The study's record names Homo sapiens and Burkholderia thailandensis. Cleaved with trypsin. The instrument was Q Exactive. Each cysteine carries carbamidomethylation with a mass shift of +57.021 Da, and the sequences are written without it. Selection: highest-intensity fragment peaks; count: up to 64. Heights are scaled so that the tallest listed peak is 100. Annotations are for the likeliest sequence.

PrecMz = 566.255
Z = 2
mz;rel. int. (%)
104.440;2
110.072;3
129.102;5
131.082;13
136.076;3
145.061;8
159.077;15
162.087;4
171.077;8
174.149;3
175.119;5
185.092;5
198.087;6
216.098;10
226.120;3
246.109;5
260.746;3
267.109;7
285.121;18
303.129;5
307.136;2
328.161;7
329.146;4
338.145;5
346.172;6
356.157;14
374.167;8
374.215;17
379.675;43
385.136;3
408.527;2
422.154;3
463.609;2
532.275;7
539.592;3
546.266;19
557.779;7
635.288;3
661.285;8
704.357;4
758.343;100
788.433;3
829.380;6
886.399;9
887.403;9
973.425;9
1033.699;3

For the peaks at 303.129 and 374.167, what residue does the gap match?
Gap of 71.038 observed, consistent with residue mass 71.037 for alanine (A).

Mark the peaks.
175.119 (y1 +R), 374.215 (y4 +AGA), 546.266 (y6 +GD), 661.285 (y7 +D), 758.343 (y8 +P), 379.675 (y8 2+), 829.380 (y9 +A), 886.399 (y10 +G), 973.425 (y11 +S), 159.077 (b2 +SA), 246.109 (b3 +S), 303.129 (b4 +G), 374.167 (b5 +A), 285.121 (b4-H2O), 356.157 (b5-H2O), 131.082 (a2), 346.172 (a5), 145.061 (internal-SG), 198.087 (internal-ASG-H2O), 216.098 (internal-ASG), 226.120 (internal-GAP), 385.136 (internal-PDGD), 887.403 (y10 iso1)

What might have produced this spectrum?
1. SASGAPDGDAGAR (99%)

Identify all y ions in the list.
y1, y4, y6, y7, y8, y9, y10 and y11.

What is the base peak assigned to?
mz=758.343; ion=y8; description=the last 8 residues (PDGDAGAR), charge 1+

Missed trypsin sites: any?
No, none.

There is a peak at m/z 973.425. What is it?
m/z 973.425 corresponds to y11, i.e. the last 11 residues (SGAPDGDAGAR), charge 1+.